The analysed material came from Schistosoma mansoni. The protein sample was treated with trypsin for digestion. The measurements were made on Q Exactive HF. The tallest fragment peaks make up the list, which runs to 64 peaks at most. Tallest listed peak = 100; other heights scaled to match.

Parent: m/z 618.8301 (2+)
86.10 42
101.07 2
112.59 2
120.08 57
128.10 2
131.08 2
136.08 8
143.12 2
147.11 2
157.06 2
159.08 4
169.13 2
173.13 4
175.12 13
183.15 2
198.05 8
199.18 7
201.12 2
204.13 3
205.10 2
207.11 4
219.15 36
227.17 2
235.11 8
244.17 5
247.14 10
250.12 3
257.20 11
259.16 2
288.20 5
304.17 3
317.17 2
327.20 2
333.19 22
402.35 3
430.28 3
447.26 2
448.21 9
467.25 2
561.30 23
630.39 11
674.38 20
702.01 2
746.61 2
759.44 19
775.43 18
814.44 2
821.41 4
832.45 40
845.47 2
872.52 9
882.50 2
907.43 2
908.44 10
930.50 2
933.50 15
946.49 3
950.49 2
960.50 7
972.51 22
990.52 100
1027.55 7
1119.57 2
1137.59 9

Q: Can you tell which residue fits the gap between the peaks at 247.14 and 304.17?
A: A residue mass of 57.02, that of glycine (G), matches the observed gap of 57.03.

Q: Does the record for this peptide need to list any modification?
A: No, none to report.

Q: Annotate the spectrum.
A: {"y1 +R": 175.12, "y3 +SA": 333.19, "y4 +D": 448.21, "y5 +L": 561.30, "y6 +I": 674.38, "y7 +T": 775.43, "y8 +G": 832.45, "y9 +T": 933.50, "y10 +G": 990.52, "y11 +F": 1137.59, "b2 +VF": 247.14, "b3 +G": 304.17, "y8-H2O": 814.44, "y10-H2O": 972.51, "y11-H2O": 1119.57, "a2": 219.15, "internal GT-CO": 131.08, "internal GT": 159.08, "internal IL-CO": 199.18, "internal FG": 205.10, "internal IL": 227.17, "imm L/I": 86.10, "imm F": 120.08}

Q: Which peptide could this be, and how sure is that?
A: VFGTGTILDSAR
Certainty: 99%

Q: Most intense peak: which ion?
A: It is y10 at m/z 990.52: the last 10 residues (GTGTILDSAR), charge 1+.

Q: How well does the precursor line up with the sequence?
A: Against the calculated m/z of 618.8328, the error is -4.3 ppm.

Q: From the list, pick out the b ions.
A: b2 and b3.